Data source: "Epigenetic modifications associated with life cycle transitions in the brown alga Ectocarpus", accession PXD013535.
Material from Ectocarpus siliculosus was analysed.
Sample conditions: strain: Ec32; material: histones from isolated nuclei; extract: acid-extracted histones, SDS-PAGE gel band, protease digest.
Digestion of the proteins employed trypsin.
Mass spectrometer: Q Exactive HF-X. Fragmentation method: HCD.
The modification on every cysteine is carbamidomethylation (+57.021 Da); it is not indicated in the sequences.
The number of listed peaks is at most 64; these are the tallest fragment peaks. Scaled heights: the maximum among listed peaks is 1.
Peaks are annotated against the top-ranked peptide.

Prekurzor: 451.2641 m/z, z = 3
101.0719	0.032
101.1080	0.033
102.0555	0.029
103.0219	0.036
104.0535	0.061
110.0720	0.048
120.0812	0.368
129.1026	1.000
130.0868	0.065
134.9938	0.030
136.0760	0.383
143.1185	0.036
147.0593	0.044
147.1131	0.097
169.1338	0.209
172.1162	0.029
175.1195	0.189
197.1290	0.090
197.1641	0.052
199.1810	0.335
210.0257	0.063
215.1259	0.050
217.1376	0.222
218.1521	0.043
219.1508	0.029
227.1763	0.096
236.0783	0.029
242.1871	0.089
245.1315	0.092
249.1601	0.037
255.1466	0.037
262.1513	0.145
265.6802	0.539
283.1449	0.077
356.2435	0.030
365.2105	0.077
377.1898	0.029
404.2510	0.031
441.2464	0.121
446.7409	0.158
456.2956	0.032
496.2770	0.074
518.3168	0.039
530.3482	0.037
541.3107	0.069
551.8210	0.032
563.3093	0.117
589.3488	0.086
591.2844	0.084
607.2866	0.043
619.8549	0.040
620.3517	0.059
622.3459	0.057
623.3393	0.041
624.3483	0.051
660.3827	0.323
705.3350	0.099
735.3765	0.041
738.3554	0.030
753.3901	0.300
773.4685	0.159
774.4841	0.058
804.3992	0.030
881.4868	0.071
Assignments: {"101.11": "Imm-K", "104.05": "Imm-M", "110.07": "Imm-H", "129.10": "y1-H2O", "130.09": "y1-NH3", "147.11": "y1", "199.18": "a2", "218.15": "y2", "227.18": "b2", "262.15": "y5-H2O 2+", "404.25": "y4", "441.25": "y8 2+", "541.31": "y5", "563.31": "y10 2+", "607.29": "int. PDHSVA", "619.85": "y11 2+", "620.35": "y11 2+ 13C", "735.38": "y7-H2O", "753.39": "y7", "881.49": "y8"}
Proposed sequence: LLMIKPDHSVAK
Chance of being right: 0.99
Formula: C61H106N16O16S
Monoisotopic mass: 1350.7693 Da
Share of listed intensity explained: 39%
Bond coverage: 8 of 11
Protein: Imm downregulated 15 (Esi_0008_0225, D7G761)
Protein's organism: Ectocarpus siliculosus
Measured neutral mass: 1350.770 Da
Order not shown by the fragments: M3-I4, P6-D7, S9-V10